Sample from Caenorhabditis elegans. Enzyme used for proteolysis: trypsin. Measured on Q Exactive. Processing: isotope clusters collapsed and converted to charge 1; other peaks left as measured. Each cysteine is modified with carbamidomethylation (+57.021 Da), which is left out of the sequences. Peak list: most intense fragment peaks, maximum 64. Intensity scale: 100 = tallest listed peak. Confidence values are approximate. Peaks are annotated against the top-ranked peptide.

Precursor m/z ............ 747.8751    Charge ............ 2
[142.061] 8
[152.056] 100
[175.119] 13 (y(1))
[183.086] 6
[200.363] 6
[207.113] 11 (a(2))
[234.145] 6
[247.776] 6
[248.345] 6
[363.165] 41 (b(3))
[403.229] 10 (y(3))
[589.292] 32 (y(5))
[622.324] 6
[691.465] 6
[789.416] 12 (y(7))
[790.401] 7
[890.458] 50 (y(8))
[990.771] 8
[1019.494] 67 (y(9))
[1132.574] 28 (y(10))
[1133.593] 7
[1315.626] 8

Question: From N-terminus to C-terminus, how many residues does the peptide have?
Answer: A total of 13 residues.

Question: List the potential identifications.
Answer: YAQLETTVGEIDR, probability 99%

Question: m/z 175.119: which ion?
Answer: The signal at m/z 175.119 is annotated y(1): the last residue (R), charge 1+.

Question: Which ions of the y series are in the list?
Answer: y1, y3, y5, y7, y8, y9 and y10.

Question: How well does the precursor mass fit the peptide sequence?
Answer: Calculation gives m/z 747.8754, hence an error of -0.4 ppm.